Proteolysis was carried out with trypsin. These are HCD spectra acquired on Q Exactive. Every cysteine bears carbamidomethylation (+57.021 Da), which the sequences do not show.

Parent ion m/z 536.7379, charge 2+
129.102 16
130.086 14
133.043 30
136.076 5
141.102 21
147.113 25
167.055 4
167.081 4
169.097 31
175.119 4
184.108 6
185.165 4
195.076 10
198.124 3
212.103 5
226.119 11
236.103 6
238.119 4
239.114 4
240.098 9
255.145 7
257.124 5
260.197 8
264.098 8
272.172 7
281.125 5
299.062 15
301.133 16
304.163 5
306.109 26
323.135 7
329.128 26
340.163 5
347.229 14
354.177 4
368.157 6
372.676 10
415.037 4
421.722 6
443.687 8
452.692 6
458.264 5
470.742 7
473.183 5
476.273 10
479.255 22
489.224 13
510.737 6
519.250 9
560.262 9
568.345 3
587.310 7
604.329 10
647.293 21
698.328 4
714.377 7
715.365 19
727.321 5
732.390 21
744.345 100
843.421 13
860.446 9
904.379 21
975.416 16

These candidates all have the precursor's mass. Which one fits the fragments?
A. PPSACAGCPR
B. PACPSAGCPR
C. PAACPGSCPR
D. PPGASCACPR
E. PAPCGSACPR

Option B. How many b and y ions match? 5 for A, 12 for B, 6 for C, 3 for D and 7 for E.

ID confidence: 0.99
Peaks accounted for:
* 133.04 = imm(C(cam))
* 141.10 = a2
* 169.10 = b2
* 175.12 = y1
* 255.15 = y2-NH3
* 272.17 = y2
* 301.13 = a3
* 329.13 = b3
* 372.68 = y7++
* 443.69 = y8-H2O++
* 452.69 = y8++
* 473.18 = internal PSAGC
* 489.22 = y4
* 560.26 = y5
* 647.29 = y6
* 727.32 = y7-NH3
* 744.35 = y7
* 904.38 = y8
* 975.42 = y9